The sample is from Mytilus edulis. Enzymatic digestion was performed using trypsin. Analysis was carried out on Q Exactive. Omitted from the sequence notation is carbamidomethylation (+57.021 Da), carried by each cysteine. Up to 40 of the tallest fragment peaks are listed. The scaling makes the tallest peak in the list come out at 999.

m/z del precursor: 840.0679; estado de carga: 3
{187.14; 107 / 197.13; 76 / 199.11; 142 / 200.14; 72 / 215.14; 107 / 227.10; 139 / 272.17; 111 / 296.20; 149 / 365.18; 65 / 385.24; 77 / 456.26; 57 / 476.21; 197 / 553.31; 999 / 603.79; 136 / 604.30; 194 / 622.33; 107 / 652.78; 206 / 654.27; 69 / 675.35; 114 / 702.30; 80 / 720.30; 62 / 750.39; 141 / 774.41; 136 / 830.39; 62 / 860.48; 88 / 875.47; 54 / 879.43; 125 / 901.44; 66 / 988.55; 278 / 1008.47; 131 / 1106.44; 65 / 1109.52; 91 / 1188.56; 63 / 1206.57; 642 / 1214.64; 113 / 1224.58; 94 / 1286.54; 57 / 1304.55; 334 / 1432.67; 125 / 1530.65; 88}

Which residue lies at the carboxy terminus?
Arginine [R].

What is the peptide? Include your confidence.
LTVAKPSYQPEPTEEQS(ph)PPSPR (prob. 99%)

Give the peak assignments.
187.14 a2
197.13 b2-H2O
199.11 internal PT
200.14 internal AK
215.14 b2
227.10 internal PE
272.17 y2
296.20 b3-H2O
385.24 b4
456.26 y4
476.21 internal PSYQ
553.31 y5
603.79 y11-H3PO4²⁺
622.33 y6-H3PO4
652.78 y11²⁺
702.30 y6-H2O
720.30 y6
750.39 y7-H3PO4
860.48 b8
879.43 y8-H3PO4
988.55 b9
1008.47 y9-H3PO4
1106.44 y9
1109.52 y10-H3PO4
1206.57 y11-H3PO4
1214.64 b11
1286.54 y11-H2O
1304.55 y11
1432.67 y13-H3PO4
1530.65 y13

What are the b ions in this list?
b2, b4, b8, b9 and b11.

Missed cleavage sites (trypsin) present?
None.

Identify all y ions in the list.
y2, y4, y5, y6, y9, y11 and y13.

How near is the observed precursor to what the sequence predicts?
Calculated m/z 840.0669 implies an error of +1.2 ppm.